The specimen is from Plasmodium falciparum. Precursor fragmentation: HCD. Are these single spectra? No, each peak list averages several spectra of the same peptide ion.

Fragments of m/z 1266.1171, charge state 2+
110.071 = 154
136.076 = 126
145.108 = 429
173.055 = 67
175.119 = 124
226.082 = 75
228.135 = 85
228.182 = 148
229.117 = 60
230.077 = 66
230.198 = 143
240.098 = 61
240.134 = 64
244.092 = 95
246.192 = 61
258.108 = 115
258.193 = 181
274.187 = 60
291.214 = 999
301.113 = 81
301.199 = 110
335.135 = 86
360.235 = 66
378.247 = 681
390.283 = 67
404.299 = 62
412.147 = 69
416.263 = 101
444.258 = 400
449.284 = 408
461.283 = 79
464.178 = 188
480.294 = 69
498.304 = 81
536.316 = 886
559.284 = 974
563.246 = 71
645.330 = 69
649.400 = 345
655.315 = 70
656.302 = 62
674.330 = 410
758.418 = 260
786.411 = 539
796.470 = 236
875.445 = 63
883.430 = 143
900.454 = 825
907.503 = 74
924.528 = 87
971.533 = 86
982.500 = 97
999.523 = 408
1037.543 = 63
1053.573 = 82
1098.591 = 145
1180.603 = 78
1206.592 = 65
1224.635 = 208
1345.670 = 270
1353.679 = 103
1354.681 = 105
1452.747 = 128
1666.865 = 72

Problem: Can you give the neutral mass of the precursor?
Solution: 2530.220 Da, from (m/z − 1.00728) × 2.

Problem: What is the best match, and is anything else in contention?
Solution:
1) (itraq4)-LGEDNINVVEGNEQFIS(ph)ASK(itraq4) [confident]

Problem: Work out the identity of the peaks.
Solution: 145.108: intact tag; 226.082: internal-NE-18; 228.135: internal-NI; 229.117: internal-VE; 230.077: internal-DN; 230.198: a1; 240.098: internal-EQ-18; 244.092: internal-NE; 258.108: internal-EQ; 258.193: b1; 274.187: y1-17; 291.214: y1; 301.113: internal-EGN; 360.235: y2-18; 378.247: y2; 416.263: a3; 444.258: b3; 449.284: y3; 559.284: b4; 655.315: b5-18; 656.302: b5-17; 758.418: a6; 786.411: b6; 883.430: b7-17; 900.454: b7; 971.533: a8; 982.500: b8-17; 999.523: b8; 1098.591: b9